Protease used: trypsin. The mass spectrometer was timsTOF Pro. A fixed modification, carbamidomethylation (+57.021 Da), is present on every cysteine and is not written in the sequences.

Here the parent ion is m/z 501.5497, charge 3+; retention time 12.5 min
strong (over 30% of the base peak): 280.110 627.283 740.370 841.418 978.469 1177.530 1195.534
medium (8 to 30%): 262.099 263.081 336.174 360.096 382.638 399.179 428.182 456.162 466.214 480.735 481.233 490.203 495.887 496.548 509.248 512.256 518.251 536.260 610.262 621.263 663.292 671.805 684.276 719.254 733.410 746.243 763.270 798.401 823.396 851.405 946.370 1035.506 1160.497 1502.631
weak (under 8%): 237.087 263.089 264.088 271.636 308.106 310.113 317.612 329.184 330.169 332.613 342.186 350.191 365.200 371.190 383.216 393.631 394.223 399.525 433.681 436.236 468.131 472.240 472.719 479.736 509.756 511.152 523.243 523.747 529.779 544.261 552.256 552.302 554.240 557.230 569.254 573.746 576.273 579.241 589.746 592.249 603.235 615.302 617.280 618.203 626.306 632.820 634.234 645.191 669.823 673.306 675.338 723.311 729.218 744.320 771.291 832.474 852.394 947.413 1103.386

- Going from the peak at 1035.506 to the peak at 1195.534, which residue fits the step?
  The spacing comes out at 160.028. That corresponds to cysteine (C) with carbamidomethylation, residue mass 160.031.

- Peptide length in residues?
  Its length is 12 residues.

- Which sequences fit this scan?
  * CFCGHTLDEHAR (99%)

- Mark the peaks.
  a2 at 280.110; b2 at 308.106; internal TLD at 330.169; y3 at 383.216; y10^3 at 399.179; b3 at 468.131; y8-18^2 at 480.735; y8-17^2 at 481.233; y9-18^2 at 509.248; y4 at 512.256; y9^2 at 518.251; y10-17^2 at 589.746; y5-17 at 610.262; y5 at 627.283; y11-17^2 at 663.292; y11^2 at 671.805; y6 at 740.370; b6 at 763.270; y7-18 at 823.396; y7 at 841.418; y8 at 978.469; y9 at 1035.506; y10-18 at 1177.530; y10 at 1195.534; p at 1502.631